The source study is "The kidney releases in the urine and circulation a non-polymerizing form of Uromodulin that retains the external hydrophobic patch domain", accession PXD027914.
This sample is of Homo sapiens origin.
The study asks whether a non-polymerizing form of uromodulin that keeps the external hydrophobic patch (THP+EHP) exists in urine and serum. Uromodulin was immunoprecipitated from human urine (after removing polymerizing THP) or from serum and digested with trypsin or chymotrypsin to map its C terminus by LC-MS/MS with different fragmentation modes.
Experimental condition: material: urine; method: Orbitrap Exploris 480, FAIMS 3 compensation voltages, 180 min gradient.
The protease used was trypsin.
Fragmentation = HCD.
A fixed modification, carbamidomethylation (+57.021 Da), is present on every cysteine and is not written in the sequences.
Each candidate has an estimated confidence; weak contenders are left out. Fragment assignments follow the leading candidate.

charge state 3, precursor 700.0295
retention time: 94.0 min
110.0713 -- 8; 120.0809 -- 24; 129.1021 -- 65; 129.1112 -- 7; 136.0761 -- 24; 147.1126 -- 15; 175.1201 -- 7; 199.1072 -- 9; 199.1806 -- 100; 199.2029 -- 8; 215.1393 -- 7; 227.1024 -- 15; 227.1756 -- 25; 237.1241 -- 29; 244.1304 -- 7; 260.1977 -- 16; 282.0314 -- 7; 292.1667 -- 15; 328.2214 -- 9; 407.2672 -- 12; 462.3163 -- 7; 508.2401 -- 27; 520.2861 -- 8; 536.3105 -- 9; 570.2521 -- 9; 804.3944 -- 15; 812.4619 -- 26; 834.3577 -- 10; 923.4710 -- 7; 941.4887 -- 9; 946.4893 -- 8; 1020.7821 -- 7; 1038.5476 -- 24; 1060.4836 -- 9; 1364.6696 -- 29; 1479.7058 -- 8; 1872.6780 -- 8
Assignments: y(1) at 147.1126, y(2) at 260.1977, y(3) at 407.2672, y(4) at 536.3105, y(6) at 812.4619, y(7) at 941.4887, y(8) at 1038.5476, y(11) at 1364.6696, y(12) at 1479.7058, y(13)++ at 804.3944, b(2) at 227.1756, b(3) at 328.2214, b(8) at 946.4893, y(1)-H2O at 129.1021, y(7)-H2O at 923.4710, a(2) at 199.1806, PE-CO internal at 199.1072, IT internal at 215.1393, PE internal at 227.1024, KD internal at 244.1304, YK internal at 292.1667, TYKD internal at 508.2401, imm F at 120.0809, imm Y at 136.0761
Candidates: {"IITYKDPDNPEYLEFLK": "99%"}
Chemical formula: C99H148N20O30 | Error: -0.2 ppm | Intensity explained: 80% | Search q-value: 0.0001 | Source protein: Atrial natriuretic peptide receptor 1 (NPR1, P16066) | Position in protein: 311-327 | Precursor neutral mass: 2097.067 Da | Order not shown by the fragments: P7-D8, Y12-L13